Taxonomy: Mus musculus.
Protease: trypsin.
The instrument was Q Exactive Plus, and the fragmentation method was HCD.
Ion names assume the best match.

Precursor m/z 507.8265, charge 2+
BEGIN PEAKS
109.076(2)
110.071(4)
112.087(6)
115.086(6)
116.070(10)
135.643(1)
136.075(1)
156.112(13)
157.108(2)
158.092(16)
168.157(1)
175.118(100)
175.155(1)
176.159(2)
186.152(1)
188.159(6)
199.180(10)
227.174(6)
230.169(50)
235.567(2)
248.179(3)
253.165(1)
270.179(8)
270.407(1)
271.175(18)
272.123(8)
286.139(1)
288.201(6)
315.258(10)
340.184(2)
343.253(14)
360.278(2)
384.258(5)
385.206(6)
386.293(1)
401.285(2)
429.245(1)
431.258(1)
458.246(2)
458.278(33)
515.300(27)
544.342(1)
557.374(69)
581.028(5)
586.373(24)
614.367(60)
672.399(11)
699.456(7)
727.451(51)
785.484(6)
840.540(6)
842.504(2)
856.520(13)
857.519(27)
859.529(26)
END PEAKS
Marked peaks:
y1: 175.12
y2: 288.20
y3: 401.29
y5: 557.37
y6: 672.40
b1: 343.25
b2: 458.28
b3: 515.30
b4: 614.37
b5: 727.45
b6: 840.54
y1-H2O: 157.11
y1-NH3: 158.09
y2-NH3: 271.18
y3-NH3: 384.26
a1: 315.26
a4: 586.37
a5: 699.46
int. LI-CO: 199.18
int. LI: 227.17
int. GVL: 270.18
int. DGV: 272.12
int. DGVL: 385.21
imm(R-NH3): 112.09
intact tag: 230.17
Sequence: (+229.16)-IDGVLIR (prob. 98%)
Formula: C43[13C]4H84N11[15N]O12
Mass error: -5.1 ppm
Measured neutral mass: 1013.638 Da
Residues whose order the peaks leave open: none